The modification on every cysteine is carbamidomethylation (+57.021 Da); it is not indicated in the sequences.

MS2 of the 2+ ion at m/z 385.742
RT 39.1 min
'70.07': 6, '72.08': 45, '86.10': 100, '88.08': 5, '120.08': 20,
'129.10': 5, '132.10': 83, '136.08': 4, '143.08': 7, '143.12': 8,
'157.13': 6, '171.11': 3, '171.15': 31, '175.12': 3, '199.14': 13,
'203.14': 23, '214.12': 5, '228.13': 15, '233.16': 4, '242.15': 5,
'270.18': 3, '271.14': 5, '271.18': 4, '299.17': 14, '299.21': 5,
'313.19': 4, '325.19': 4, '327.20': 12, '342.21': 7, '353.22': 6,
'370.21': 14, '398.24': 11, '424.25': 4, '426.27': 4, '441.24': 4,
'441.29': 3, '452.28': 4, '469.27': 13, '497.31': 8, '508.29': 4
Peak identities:
132.10,y1
203.14,y2
199.14,b2
270.18,b3
327.20,b4
426.27,b5
497.31,b6
171.15,a2
299.21,a4
143.08,internal AA
143.12,internal VA-CO
171.11,internal VA
214.12,internal AAA
228.13,internal VAG
242.15,internal VAA
299.17,internal AGVA
313.19,internal VAAA
72.08,imm(V)
86.10,imm(L/I)
Plausible peptides:
- VVAGVAAAL 99%
Share of listed intensity explained: 74%; Cleavages seen: 7 of 8; Neutral mass: 769.469 Da; Specificity: one end was not made by the enzyme; Order taken from the database: none

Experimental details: Sample conditions: material: liver. The digest was prepared with trypsin. Fragmentation mode: HCD.